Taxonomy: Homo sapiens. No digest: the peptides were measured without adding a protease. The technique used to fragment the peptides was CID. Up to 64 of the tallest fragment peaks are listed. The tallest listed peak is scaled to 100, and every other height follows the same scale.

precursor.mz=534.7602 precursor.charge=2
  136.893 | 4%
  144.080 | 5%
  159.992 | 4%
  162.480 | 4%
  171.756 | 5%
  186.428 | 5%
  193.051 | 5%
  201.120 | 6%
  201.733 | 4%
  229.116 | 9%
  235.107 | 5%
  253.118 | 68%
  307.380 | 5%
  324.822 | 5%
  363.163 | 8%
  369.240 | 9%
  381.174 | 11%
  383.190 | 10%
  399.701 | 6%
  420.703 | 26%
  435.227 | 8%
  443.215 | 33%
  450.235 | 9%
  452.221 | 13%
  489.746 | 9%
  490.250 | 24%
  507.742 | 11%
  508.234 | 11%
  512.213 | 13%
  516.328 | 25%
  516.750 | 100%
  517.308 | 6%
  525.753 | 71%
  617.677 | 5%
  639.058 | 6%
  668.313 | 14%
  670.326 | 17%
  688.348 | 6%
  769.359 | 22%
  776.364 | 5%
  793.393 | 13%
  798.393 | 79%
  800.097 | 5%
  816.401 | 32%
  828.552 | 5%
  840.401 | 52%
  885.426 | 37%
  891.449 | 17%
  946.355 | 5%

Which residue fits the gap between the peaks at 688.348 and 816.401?
Spacing 128.053 -> glutamine (Q), residue mass 128.059.

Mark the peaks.
a2 201.12; b2 229.12; y2-H2O 235.11; y2 253.12; y3-H2O 363.16; y3 381.17; b4-H2O 383.19; b7-H2O(2+) 399.70; y7(2+) 420.70; b8-H2O(2+) 443.22; b8(2+) 452.22; y4 512.21; precursor-H2O(2+) 525.75; y5 668.31; b6-H2O 670.33; b6 688.35; y6 769.36; b7-H2O 798.39; b7 816.40; y7 840.40; b8-H2O 885.43

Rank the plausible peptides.
EVATRMQSF
Posterior probability: 0.99

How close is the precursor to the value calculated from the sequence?
Since the calculated m/z is 534.7608, the error works out to -1.1 ppm.

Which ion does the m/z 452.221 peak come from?
The ion at m/z 452.221 is b8(2+), corresponding to the first 8 residues (EVATRMQS), charge 2+.